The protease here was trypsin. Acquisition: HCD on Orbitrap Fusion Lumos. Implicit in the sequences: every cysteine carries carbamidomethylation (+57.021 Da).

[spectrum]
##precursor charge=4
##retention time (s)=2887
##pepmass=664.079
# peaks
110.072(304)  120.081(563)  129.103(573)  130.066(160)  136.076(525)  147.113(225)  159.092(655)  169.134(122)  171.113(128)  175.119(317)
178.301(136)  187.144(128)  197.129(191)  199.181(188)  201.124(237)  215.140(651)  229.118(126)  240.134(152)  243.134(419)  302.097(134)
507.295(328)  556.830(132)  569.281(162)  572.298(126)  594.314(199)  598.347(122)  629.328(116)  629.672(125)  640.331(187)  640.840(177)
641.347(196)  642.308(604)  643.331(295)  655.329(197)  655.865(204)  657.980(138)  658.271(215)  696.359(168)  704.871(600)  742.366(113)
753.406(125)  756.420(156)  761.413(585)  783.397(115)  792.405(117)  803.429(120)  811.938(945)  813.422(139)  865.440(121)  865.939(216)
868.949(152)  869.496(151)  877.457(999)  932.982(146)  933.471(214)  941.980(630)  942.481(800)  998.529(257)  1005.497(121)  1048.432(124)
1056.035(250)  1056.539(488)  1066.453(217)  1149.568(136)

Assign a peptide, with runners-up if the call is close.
{"LENGEDLEMTIQLREEIAEQHR": "99%"}

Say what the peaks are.
imm(H) at 110.072, y_1 at 175.119, DL-CO internal at 201.124, a_2 at 215.140, DL internal at 229.118, b_2 at 243.134, GED internal at 302.097, y_4 at 569.281, y_10^2 at 640.840, y_10^2 iso1 at 641.347, b_6 at 658.271, y_11-NH3^2 at 696.359, y_11^2 at 704.871, y_6 at 753.406, y_12^2 at 761.413, y_13-NH3^2 at 803.429, y_13^2 at 811.938, y_14-NH3^2 at 868.949, y_14^2 at 877.457, y_15-H2O^2 at 932.982, y_15-NH3^2 at 933.471, y_15^2 at 941.980, y_15^2 iso1 at 942.481, y_16^2 at 998.529, y_17^2 at 1056.035, y_17^2 iso1 at 1056.539